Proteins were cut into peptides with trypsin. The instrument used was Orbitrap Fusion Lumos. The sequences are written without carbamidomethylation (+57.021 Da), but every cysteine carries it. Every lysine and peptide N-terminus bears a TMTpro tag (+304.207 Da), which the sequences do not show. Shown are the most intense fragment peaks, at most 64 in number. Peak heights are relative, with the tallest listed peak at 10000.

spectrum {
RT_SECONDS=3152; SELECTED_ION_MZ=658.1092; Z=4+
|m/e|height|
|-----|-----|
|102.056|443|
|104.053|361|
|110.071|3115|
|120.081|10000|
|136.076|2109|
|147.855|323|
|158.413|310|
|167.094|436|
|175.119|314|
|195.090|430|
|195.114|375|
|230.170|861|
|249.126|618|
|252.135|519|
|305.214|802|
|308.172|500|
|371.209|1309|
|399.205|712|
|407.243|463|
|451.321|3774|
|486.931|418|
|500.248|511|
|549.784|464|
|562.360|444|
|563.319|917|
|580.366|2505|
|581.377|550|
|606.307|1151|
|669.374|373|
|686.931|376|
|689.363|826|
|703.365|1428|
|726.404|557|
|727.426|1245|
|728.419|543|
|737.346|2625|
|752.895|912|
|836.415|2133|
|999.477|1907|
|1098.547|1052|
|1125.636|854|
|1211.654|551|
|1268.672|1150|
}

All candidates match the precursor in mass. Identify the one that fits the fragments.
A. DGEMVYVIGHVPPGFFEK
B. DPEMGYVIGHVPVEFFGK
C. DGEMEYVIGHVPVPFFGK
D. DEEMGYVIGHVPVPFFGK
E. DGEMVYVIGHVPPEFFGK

A, sequence DGEMVYVIGHVPPGFFEK. Matching the b and y ions to the spectrum gives 14 for A, 1 for B, 3 for C, 1 for D and 12 for E.

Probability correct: 99%
Marked peaks: 451.321 = y1, 580.366 = y2, 727.426 = y3, 1125.636 = y7, 563.319 = y7 2+, 606.307 = b3, 737.346 = b4, 836.415 = b5, 999.477 = b6, 1098.547 = b7, 1211.654 = b8, 1268.672 = b9, 703.365 = b10 2+, 752.895 = b11 2+, 562.360 = y2-H2O, 167.094 = internal GH-CO, 195.090 = internal GH, 195.114 = internal PP, 252.135 = internal PPG, 308.172 = internal IGH, 399.205 = internal PPGF, 407.243 = internal VIGH, 102.056 = imm E, 104.053 = imm M, 110.071 = imm H, 120.081 = imm F, 136.076 = imm Y, 305.214 = cleaved tag